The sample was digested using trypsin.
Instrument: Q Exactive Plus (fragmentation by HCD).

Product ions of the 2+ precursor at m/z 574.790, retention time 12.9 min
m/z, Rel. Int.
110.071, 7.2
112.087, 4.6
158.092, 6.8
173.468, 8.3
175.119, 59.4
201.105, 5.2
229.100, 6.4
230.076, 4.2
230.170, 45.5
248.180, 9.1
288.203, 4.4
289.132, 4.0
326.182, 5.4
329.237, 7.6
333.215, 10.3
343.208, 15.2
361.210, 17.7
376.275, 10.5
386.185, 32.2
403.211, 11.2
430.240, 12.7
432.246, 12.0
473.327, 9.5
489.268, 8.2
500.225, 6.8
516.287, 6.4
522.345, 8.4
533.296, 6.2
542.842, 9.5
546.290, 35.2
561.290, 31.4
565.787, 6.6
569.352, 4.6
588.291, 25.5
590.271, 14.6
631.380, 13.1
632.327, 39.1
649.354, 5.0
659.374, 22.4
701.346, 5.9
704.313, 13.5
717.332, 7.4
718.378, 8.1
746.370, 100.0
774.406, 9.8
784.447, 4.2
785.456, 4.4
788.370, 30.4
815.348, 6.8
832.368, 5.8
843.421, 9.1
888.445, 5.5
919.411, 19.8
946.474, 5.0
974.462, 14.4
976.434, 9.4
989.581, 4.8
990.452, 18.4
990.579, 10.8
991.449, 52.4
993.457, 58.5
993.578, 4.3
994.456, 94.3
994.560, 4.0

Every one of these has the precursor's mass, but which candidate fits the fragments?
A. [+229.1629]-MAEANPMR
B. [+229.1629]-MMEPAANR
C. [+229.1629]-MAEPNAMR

(A)

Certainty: 0.99
Annotated peaks: 175.119: y1; 403.211: y3; 588.291: y5; 717.332: y6; 788.370: y7; 361.210: b1; 432.246: b2; 561.290: b3; 632.327: b4; 746.370: b5; 843.421: b6; 974.462: b7; 158.092: y1-17; 289.132: y2-17; 386.185: y3-17; 500.225: y4-17; 333.215: a1; 533.296: a3; 718.378: a5; 565.787: parent-18^2; 201.105: PM-28 internal; 229.100: PM internal; 112.087: imm. R-17; 230.170: intact tag